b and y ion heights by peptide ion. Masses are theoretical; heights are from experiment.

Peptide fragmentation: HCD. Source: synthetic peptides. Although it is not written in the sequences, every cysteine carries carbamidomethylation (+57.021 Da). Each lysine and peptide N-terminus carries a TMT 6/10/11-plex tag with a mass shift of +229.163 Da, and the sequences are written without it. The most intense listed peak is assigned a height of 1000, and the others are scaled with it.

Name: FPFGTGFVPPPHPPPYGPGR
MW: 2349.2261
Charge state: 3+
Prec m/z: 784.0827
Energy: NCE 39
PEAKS
[175.119,30] "y1"
[323.669,70] "y6^2"
[329.193,20] "y3"
[372.195,220] "y7^2"
[377.239,300] "b1"
[386.215,40] "y4"
[420.722,220] "y8^2"
[474.291,30] "b2"
[489.251,100] "y9^2"
[537.778,20] "y10^2"
[549.278,30] "y5"
[586.304,330] "y11^2"
[621.360,80] "b3"
[634.830,140] "y12^2"
[646.331,180] "y6"
[678.381,90] "b4"
[743.383,240] "y7"
[779.429,100] "b5"
[836.450,540] "b6"
[840.436,1000] "y8"
[977.495,120] "y9"
[983.519,630] "b7"
[1074.548,300] "y10"
[1082.587,360] "b8"
[1171.601,230] "y11"
[1268.653,200] "y12"
$$$$

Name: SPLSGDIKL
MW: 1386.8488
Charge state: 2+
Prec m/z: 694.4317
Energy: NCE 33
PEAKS
[317.202,1000] "b1"
[489.360,170] "y2"
[527.339,100] "b3"
[536.334,110] "y8^2"
[602.444,490] "y3"
[614.371,90] "b4"
[628.884,280] "b8^2"
[671.393,30] "b5"
[717.471,30] "y4"
[774.492,90] "y5"
[786.419,330] "b6"
[861.524,120] "y6"
[899.504,40] "b7"
[974.608,20] "y7"
[1071.661,320] "y8"
$$$$

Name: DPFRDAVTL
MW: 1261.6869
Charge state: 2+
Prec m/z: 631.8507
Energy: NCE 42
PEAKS
[132.102,70] "y1"
[233.150,160] "y2"
[345.197,1000] "b1"
[373.213,90] "b4^2"
[430.727,430] "b5^2"
[442.250,120] "b2"
[466.245,140] "b6^2"
[515.780,90] "b7^2"
[566.303,60] "b8^2"
[589.318,160] "b3"
[674.383,20] "y6"
[821.452,20] "y7"
[860.446,20] "b5"
[918.504,830] "y8"
[931.484,20] "b6"
$$$$

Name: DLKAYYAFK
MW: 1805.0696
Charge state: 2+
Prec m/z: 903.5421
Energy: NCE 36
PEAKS
[345.197,320] "b1"
[376.276,520] "y1"
[443.792,20] "b4^2"
[458.281,120] "b2"
[523.344,330] "y2"
[525.323,60] "b5^2"
[594.381,340] "y3"
[606.855,90] "b6^2"
[642.374,110] "b7^2"
[674.905,100] "y7^2"
[715.908,40] "b8^2"
[731.447,1000] "y8^2"
[757.445,290] "y4"
[815.539,460] "b3"
[886.576,330] "b4"
[920.508,260] "y5"
[991.545,320] "y6"
[1049.640,310] "b5"
[1212.703,300] "b6"
[1283.740,260] "b7"
[1348.803,80] "y7"
[1430.808,140] "b8"
[1461.887,70] "y8"
$$$$

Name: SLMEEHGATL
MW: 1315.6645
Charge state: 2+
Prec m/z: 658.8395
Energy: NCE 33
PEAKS
[132.102,10] "y1"
[233.150,70] "y2"
[317.202,30] "b1"
[430.286,40] "b2"
[478.739,530] "b6^2"
[498.267,100] "y5"
[507.250,1000] "b7^2"
[542.768,610] "b8^2"
[561.327,50] "b3"
[593.292,180] "b9^2"
[627.310,30] "y6"
[690.369,190] "b4"
[819.412,410] "b5"
[956.471,50] "b6"
[1013.492,10] "b7"
[1084.529,10] "b8"
$$$$

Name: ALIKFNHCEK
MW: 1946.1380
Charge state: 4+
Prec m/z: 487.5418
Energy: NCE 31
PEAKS
[301.207,20] "b1"
[333.178,200] "y3^2"
[376.276,290] "y1"
[401.708,220] "y4^2"
[414.291,50] "b2"
[428.273,210] "b7^3"
[442.820,250] "b4^2"
[458.729,20] "y5^2"
[481.616,130] "b8^3"
[505.318,480] "y2"
[516.354,190] "b5^2"
[524.630,60] "b9^3"
[527.375,10] "b3"
[549.653,10] "y9^3"
[573.376,1000] "b6^2"
[641.905,290] "b7^2"
[665.349,490] "y3"
[802.408,40] "y4"
$$$$

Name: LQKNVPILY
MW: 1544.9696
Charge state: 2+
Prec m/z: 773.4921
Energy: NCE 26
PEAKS
[182.081,30] "y1"
[295.165,50] "y2"
[343.254,40] "b1"
[471.313,30] "b2"
[471.810,50] "b4^2"
[505.302,180] "y4"
[521.345,520] "b5^2"
[569.871,60] "b6^2"
[604.370,30] "y5"
[626.413,760] "b7^2"
[682.955,1000] "b8^2"
[828.571,20] "b3"
[942.614,70] "b4"
[1041.682,340] "b5"
[1075.671,20] "y7"
[1203.730,40] "y8"
[1251.819,30] "b7"
$$$$

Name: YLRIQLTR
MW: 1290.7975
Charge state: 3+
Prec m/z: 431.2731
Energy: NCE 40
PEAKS
[175.119,990] "y1"
[276.167,250] "y2"
[331.713,340] "b3^2"
[388.255,60] "b4^2"
[389.251,350] "y3"
[393.234,1000] "b1"
[393.751,40] "y6^2"
[450.293,170] "y7^2"
[452.284,350] "b5^2"
[506.318,440] "b2"
[508.826,40] "b6^2"
[517.309,480] "y4"
[630.393,450] "y5"
[662.419,10] "b3"
[775.503,30] "b4"
[903.561,30] "b5"
$$$$

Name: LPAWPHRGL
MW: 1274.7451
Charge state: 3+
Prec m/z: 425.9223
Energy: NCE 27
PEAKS
[132.102,20] "y1"
[241.645,40] "y4^2"
[290.172,530] "y5^2"
[343.254,220] "b1"
[345.224,40] "y3"
[383.211,30] "y6^2"
[440.307,30] "b2"
[467.256,20] "y8^2"
[482.283,200] "y4"
[511.344,1000] "b3"
[579.336,960] "y5"
[697.423,160] "b4"
[765.415,30] "y6"
$$$$

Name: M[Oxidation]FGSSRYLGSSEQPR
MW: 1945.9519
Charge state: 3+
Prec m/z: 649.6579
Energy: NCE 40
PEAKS
[175.119,320] "y1"
[272.172,370] "y2"
[377.206,60] "b1"
[400.230,360] "y3"
[456.234,30] "b6^2"
[524.274,40] "b2"
[529.273,90] "y4"
[581.295,40] "b3"
[594.308,20] "b8^2"
[596.807,150] "y10^2"
[616.305,170] "y5"
[622.818,10] "b9^2"
[640.323,220] "y11^2"
[666.334,30] "b10^2"
[668.328,160] "b4"
[683.839,50] "y12^2"
[703.337,250] "y6"
[709.850,10] "b11^2"
[712.350,150] "y13^2"
[755.360,20] "b5"
[760.358,1000] "y7"
[774.372,30] "b12^2"
[785.884,340] "y14^2"
[838.401,20] "b13^2"
[873.442,450] "y8"
[1036.506,410] "y9"
$$$$

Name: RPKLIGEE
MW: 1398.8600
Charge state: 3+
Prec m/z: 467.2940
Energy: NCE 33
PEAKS
[148.060,1000] "y1"
[193.639,277] "b1^2"
[334.124,213] "y3"
[386.271,149] "b1"
[420.795,128] "b3^2"
[477.337,213] "b4^2"
[507.805,106] "y7^2"
[533.879,170] "b5^2"
[562.389,255] "b6^2"
[626.911,468] "b7^2"
[1014.603,128] "y7"
$$$$